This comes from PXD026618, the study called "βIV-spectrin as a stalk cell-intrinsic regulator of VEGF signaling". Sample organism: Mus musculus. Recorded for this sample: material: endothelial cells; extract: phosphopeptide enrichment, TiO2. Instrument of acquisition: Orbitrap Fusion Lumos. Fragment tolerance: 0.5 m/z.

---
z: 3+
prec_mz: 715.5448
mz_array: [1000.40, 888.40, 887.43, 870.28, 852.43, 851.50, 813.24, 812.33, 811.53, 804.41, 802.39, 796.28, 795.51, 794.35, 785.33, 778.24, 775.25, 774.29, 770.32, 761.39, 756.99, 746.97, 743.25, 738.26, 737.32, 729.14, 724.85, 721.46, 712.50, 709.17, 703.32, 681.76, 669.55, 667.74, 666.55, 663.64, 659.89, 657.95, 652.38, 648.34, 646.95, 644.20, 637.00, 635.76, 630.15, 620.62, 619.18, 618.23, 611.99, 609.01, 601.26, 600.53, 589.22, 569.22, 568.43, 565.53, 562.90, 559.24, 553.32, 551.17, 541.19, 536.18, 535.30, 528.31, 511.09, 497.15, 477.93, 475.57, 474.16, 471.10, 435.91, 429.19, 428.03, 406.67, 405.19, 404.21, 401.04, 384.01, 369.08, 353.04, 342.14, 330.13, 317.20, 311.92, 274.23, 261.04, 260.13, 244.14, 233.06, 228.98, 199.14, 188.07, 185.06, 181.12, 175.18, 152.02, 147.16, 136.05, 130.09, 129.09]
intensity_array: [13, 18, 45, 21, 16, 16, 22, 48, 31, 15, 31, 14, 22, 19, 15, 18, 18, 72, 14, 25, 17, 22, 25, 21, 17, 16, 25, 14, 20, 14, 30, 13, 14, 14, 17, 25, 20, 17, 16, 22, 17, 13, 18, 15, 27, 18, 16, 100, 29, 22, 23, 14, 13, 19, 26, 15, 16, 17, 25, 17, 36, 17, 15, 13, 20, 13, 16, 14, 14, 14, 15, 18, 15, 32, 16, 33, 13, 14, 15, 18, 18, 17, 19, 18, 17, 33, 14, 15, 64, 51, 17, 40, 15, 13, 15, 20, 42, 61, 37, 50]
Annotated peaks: 147.16 is y1 | 260.13 is y2 | 317.20 is y3 | 404.21 is y4 | 541.19 is y5 | 743.25 is y7 | 261.04 is b2 | 428.03 is b3 | 618.23 is b9 2+ | 129.09 is y1-H2O | 406.67 is y8-H3PO4 2+ | 330.13 is b3-H3PO4 | 233.06 is a2
Suggested sequence: MES[Phospho]DS[Phospho]DS[Phospho]DKS[Phospho]SDHSGLK
Match probability: 0.75
Alternatives: MES[Phospho]DS[Phospho]DS[Phospho]DKSS[Phospho]DHSGLK (confidence 0.20)
Too few site-determining ions to place the modification firmly.
Source protein: Hepatoma-derived growth factor-related protein 2 (Hdgfl2, Q3UMU9)
Position in protein: 140-156
Protein's organism: Mus musculus